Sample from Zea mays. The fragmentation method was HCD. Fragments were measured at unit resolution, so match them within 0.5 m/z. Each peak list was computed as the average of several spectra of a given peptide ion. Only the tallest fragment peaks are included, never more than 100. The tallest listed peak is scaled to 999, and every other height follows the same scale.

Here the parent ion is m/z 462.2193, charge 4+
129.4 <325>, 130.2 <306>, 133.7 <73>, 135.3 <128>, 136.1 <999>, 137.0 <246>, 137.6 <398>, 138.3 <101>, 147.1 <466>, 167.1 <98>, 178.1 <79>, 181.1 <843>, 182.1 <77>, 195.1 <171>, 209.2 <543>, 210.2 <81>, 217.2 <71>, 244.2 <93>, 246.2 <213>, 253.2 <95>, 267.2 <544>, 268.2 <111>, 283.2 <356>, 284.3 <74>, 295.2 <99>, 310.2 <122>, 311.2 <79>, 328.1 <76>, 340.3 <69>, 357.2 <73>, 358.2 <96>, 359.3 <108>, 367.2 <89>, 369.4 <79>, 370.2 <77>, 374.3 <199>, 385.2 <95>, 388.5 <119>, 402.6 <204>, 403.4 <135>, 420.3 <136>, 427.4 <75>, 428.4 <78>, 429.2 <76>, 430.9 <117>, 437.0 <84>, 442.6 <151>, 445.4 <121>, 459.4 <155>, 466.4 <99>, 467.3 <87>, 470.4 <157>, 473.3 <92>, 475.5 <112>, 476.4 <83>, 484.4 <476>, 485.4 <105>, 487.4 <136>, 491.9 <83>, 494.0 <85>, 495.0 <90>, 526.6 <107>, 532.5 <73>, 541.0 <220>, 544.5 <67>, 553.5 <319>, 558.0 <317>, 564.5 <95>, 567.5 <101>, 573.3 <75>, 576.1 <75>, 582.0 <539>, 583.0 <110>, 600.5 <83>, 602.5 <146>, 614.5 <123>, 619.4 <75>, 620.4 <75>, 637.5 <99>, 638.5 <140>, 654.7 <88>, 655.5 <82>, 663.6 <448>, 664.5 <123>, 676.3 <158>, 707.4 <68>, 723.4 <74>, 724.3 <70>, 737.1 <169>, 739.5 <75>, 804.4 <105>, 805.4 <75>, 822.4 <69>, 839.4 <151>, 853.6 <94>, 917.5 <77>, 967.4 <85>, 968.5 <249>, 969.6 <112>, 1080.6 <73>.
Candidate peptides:
1. EPFFYGHDNHDQLVK [99%]
Mods: none
Chemical formula: C85H116N22O25
Theoretical neutral mass: 1844.8482 Da
Explained intensity: 34%
From protein: Casein kinase II subunit alpha (ACK2, P28523)
Organism: Zea mays
Order not shown by the fragments: E1-F3
Peak assignments: 136.1 (immonium Y) | 147.1 (y1) | 209.2 (b2-H2O) | 246.2 (y2) | 359.3 (y3) | 369.4 (y9^3) | 374.3 (b3) | 388.5 (y10^3) | 427.4 (y7^2) | 430.9 (b7-H2O^2) | 470.4 (y4-NH3) | 487.4 (y4) | 491.9 (y12^3) | 553.5 (y9^2) | 582.0 (y10^2) | 602.5 (y5) | 663.6 (y11^2) | 723.4 (b6-H2O) | 737.1 (y12^2) | 739.5 (y6) | 853.6 (y7) | 968.5 (y8) | 969.6 (y8 13C)